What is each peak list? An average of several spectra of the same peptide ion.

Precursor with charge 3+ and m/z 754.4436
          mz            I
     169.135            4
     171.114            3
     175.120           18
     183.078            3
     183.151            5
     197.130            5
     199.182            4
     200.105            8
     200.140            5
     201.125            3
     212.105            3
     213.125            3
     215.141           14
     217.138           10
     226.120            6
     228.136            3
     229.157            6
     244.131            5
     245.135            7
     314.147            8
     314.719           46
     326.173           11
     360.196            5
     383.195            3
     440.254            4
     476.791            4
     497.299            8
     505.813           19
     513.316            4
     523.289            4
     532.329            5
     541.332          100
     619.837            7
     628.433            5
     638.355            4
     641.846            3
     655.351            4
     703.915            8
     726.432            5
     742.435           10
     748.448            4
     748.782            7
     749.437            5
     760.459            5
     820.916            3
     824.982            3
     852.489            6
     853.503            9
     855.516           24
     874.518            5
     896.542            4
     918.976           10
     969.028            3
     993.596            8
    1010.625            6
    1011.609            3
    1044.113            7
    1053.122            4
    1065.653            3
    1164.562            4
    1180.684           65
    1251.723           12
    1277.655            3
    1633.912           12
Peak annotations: y10^2 = 541.332; b10 = 1180.684; y5^2 = 314.719; b7 = 855.516; y9^2 = 505.813; y1 = 175.120; b11 = 1251.723; b15 = 1633.912; int. PID = 326.173; b6 = 742.435; a2 = 217.138; y13^2 = 703.915; b4-NH3 = 497.299; y9-NH3 = 993.596; b2 = 245.135; b19^2 = 1044.113; prec-NH3^3 = 748.782; y9 = 1010.625; int. APG = 226.120; y14^2 = 760.459; y16^2 = 874.518; y10-H2O^2 = 532.329; y6-NH3 = 726.432; y5 = 628.433; prec-H2O^3 = 748.448; y8-NH3 = 896.542; b8^2 = 476.791; y15^2 = 824.982; int. GI = 171.114; b9 = 1065.653; int. PGID = 383.195
Sequence: MLIRVEIPIDAPGIDALLRR
Confidence: near certain, 99%
Modifications: none | Share of listed intensity explained: 73% | Protein match: Uncharacterized N-acetyltransferase YhbS (yhbS, P63417) | Organism: Escherichia coli

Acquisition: Derived from Escherichia coli. Peptides were fragmented with HCD.